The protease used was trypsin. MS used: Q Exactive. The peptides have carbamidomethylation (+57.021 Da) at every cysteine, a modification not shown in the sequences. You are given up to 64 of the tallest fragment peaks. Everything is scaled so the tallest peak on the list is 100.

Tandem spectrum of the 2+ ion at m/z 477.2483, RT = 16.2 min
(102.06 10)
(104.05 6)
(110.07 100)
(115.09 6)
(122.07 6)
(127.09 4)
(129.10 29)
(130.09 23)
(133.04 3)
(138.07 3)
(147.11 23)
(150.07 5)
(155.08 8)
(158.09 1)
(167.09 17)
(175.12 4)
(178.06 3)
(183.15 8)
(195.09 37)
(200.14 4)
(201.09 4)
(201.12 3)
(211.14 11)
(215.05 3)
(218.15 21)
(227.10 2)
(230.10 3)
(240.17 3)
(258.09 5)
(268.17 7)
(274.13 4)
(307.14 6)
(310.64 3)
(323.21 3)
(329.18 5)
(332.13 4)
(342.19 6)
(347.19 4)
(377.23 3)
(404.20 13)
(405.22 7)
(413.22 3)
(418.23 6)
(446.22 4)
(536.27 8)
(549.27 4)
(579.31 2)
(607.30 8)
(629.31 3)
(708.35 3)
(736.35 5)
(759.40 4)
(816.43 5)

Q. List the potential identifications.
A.
1. HGPLMAEAK (99%)

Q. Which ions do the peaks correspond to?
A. {"102.06": "E immonium", "104.05": "M immonium", "110.07": "H immonium", "127.09": "internal GP-CO", "129.10": "y1-H2O", "130.09": "y1-NH3", "147.11": "y1", "155.08": "internal GP", "167.09": "a2", "183.15": "internal PL-CO", "195.09": "b2", "200.14": "y2-H2O", "201.09": "internal AE", "201.12": "y2-NH3", "211.14": "internal PL", "218.15": "y2", "268.17": "internal GPL", "274.13": "b3-H2O", "329.18": "y3-H2O", "332.13": "internal MAE", "342.19": "internal PLM", "347.19": "y3", "377.23": "a4", "404.20": "b8^2", "405.22": "b4", "413.22": "internal PLMA", "418.23": "y4", "536.27": "b5", "549.27": "y5", "579.31": "a6", "607.30": "b6", "708.35": "a7", "736.35": "b7", "759.40": "y7", "816.43": "y8"}

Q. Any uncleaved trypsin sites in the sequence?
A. Zero.

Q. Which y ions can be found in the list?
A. y1, y2, y3, y4, y5, y7 and y8.

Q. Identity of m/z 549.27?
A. Peak m/z 549.27 -> y5: the last 5 residues (MAEAK), charge 1+.